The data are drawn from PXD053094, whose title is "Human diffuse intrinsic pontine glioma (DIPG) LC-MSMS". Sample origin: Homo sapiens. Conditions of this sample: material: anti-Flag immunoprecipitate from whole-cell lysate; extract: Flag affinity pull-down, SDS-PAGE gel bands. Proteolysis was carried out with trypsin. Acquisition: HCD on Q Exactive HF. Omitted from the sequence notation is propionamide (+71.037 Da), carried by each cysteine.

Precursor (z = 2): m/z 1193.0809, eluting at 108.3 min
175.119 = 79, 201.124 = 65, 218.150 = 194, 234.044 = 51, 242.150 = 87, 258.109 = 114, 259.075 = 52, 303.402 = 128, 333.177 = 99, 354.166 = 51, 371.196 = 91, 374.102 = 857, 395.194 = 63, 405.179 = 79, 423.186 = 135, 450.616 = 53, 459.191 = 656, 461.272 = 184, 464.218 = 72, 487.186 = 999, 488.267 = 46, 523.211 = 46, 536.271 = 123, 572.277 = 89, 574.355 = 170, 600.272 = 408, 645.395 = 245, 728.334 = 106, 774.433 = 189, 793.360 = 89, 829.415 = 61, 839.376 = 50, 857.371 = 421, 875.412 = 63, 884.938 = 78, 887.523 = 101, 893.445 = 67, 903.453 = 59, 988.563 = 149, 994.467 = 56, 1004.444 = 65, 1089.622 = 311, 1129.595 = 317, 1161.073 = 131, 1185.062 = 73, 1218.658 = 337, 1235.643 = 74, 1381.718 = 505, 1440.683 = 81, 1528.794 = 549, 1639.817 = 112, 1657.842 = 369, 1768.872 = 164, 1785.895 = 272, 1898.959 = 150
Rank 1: [Gln->pyro-Glu]-QM[Oxidation]DLLQEFYETTLEALKDAK (prob. 99%)
Calculated mass: 2384.1457 Da | Mass error: +0.6 ppm | Share of listed intensity explained: 85% | Backbone bonds with an ion: 17 of 19 | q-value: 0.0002 | Protein: COP9 signalosome complex subunit 2 (COPS2, P61201) | Position in protein: 124-143 | Residues whose order the peaks leave open: Q1-M2, A19-K20
Fragment assignments:
m/z 487.186: b4
m/z 374.102: b3
m/z 459.191: a4
m/z 1528.794: y13
m/z 1381.718: y12
m/z 857.371: b7
m/z 600.272: b5
m/z 1657.842: y14
m/z 1218.658: y11
m/z 1089.622: y10
m/z 1785.895: y15
m/z 645.395: y6
m/z 218.150: y2
m/z 774.433: y7
m/z 461.272: y4
m/z 574.355: y5
m/z 1768.872: y15-NH3
m/z 1898.959: y16
m/z 988.563: y9
m/z 423.186: b4-CH4SO
m/z 536.271: b5-CH4SO
m/z 258.109: QE internal
m/z 1639.817: y14-H2O
m/z 728.334: b6
m/z 887.523: y8
m/z 333.177: y3
m/z 371.196: LQE internal
m/z 572.277: a5
m/z 242.150: LQ internal
m/z 405.179: QEF internal
m/z 884.938: y15-NH3^2
m/z 893.445: y15^2
m/z 1004.444: b8
m/z 201.124: y2-NH3
m/z 829.415: y14^2
m/z 259.075: b2
m/z 839.376: b7-H2O